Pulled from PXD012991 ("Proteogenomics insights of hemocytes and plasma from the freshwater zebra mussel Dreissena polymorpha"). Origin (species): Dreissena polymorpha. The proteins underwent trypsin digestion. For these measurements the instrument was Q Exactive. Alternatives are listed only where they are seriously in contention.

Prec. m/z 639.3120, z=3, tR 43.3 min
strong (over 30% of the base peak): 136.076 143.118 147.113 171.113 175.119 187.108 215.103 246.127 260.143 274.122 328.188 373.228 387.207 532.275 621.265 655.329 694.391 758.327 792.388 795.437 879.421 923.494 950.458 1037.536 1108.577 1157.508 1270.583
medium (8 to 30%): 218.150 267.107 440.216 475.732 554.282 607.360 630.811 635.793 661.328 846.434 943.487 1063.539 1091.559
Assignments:
  147.113 y1
  218.150 y2
  621.265 y5
  758.327 y6
  1157.508 y10
  1270.583 y11
  635.793 y11(2+)
  260.143 b2
  373.228 b3
Peptide: MKIC(+57.02)ILGDQVHC(+57.02)DQAK, 0.99
Formula: C79H134N24O25S3
Calculated mass: 1914.9114 Da
Error: +1.4 ppm
Share of listed intensity explained: 20%
Protein match: Ribosomal protein (DPMN_054621, A0A9D4CQ79)
Location: 58-73
Protein's organism: Dreissena polymorpha